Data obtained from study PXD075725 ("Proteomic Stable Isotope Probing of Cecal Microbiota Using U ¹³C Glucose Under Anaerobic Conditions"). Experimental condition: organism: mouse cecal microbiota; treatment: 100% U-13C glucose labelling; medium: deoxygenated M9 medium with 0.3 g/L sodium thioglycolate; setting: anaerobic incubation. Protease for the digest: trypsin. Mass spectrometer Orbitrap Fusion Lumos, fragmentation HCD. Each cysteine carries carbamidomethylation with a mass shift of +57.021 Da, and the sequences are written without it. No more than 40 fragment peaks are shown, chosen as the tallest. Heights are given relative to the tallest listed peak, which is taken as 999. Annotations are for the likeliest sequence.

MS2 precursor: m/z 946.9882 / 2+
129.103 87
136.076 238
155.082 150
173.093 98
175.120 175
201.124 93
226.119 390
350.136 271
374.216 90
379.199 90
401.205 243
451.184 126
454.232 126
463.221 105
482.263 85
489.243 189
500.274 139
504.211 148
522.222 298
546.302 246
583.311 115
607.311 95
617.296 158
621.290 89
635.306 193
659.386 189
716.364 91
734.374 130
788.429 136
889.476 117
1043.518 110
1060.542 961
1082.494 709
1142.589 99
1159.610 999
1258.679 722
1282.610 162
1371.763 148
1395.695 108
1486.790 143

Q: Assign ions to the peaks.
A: y1 (175.120); y6 (546.302); y7 (659.386); y8 (788.429); y9 (889.476); y11 (1060.542); y12 (1159.610); y13 (1258.679); y14 (1371.763); y15 (1486.790); b2 (173.093); b5 (522.222); b6 (635.306); b7 (734.374); y11-NH3 (1043.518); y12-NH3 (1142.589); b2-H2O (155.082); b3-H2O (226.119); b5-H2O (504.211); b6-H2O (617.296); b7-H2O (716.364); a6 (607.311); internal-SI (201.124); internal-AYD (350.136); internal-GTEL (401.205); internal-TAYD (451.184); internal-AYDI (463.221); imm. Y (136.076)

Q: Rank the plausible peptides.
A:
- ATAYDIVVNGTELGGGSIR, very strong, 99%

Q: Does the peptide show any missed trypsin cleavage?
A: No, none.

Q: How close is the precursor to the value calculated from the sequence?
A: The calculated m/z equals 946.9893; accordingly, the error equals -1.1 ppm.

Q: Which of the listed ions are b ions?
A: b2, b5, b6 and b7.

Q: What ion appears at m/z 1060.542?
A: For m/z 1060.542, the assignment is y11: the last 11 residues (NGTELGGGSIR), charge 1+.